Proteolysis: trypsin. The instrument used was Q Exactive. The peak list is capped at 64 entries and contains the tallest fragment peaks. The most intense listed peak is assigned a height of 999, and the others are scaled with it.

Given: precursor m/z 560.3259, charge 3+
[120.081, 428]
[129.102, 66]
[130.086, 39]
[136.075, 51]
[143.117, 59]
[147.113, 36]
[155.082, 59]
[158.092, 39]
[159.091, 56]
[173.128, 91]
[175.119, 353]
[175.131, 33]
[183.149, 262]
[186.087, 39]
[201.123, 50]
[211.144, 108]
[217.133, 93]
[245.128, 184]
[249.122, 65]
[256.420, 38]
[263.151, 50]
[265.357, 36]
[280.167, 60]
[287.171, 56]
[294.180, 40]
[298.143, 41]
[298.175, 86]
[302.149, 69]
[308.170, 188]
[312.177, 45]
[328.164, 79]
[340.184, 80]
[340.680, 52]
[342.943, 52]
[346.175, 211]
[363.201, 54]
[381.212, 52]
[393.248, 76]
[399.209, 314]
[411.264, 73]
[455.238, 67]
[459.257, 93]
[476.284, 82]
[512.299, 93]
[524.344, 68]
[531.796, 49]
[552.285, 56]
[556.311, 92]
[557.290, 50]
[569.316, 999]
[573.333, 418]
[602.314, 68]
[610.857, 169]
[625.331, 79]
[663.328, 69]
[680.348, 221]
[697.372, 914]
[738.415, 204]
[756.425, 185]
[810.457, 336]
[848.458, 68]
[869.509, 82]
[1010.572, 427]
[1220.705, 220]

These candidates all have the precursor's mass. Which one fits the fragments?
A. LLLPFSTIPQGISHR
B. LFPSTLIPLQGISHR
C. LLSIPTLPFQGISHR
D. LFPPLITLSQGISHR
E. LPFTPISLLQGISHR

Candidate E. Per candidate, the matched b and y ions number 6 for A, 8 for B, 7 for C, 7 for D and 15 for E.

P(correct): 99%
Peak labels: 120.081 -> immonium F | 158.092 -> y1-NH3 | 173.128 -> int. IS-CO | 175.119 -> y1 | 183.149 -> a2 | 186.087 -> int. QG | 201.123 -> int. IS | 211.144 -> b2 | 217.133 -> int. PF-CO | 245.128 -> int. PF | 249.122 -> int. FT | 280.167 -> int. PIS-H2O | 298.175 -> int. PIS | 312.177 -> y2 | 328.164 -> int. PFT-H2O | 340.184 -> y6-H2O 2+ | 340.680 -> y6-NH3 2+ | 346.175 -> int. PFT | 399.209 -> y3 | 459.257 -> b4 | 512.299 -> y4 | 524.344 -> int. PISLL | 552.285 -> y5-NH3 | 556.311 -> b5 | 569.316 -> y5 | 610.857 -> y11 2+ | 680.348 -> y6-NH3 | 697.372 -> y6 | 738.415 -> b7-H2O | 756.425 -> b7 | 810.457 -> y7 | 869.509 -> b8 | 1010.572 -> y9 | 1220.705 -> y11